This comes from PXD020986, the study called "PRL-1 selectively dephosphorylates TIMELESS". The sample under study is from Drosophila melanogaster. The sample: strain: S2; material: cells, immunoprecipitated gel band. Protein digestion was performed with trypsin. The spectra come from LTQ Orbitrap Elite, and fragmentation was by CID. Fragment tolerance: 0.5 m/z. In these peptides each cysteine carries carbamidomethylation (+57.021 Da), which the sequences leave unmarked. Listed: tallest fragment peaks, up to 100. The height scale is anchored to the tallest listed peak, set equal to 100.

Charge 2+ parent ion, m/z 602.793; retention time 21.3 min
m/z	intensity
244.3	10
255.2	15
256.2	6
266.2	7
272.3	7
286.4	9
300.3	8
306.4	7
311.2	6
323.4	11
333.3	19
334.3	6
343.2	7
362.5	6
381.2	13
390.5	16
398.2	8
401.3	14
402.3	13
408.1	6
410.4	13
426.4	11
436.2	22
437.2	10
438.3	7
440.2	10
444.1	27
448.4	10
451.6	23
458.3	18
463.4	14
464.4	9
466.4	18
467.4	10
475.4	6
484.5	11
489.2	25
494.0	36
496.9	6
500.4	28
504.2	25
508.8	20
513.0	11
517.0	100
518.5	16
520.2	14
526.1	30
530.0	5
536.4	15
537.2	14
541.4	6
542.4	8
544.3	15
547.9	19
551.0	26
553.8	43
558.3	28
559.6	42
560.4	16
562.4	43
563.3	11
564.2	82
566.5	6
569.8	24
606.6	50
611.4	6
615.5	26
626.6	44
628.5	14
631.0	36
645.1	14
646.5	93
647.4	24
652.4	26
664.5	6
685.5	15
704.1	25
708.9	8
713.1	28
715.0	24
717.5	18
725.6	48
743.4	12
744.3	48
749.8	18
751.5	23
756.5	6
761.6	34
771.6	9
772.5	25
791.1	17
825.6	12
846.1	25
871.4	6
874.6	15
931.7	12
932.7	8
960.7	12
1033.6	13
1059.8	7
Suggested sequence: GDTGLDGQKGEK (confidence 0.99)
Modifications: none
Formula: C48H81N15O21
Monoisotopic mass: 1203.5731 Da
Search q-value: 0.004
Peak labels: 333.3: y_3+, 646.5: y_6+, 761.6: y_7+, 874.6: y_8+, 931.7: y_9+, 517.0: y_10++, 444.1: b_5+, 744.3: b_8+, 426.4: b_5-H2O+, 541.4: b_6-H2O+, 647.4: y_6+ isotope, 932.7: y_9+ isotope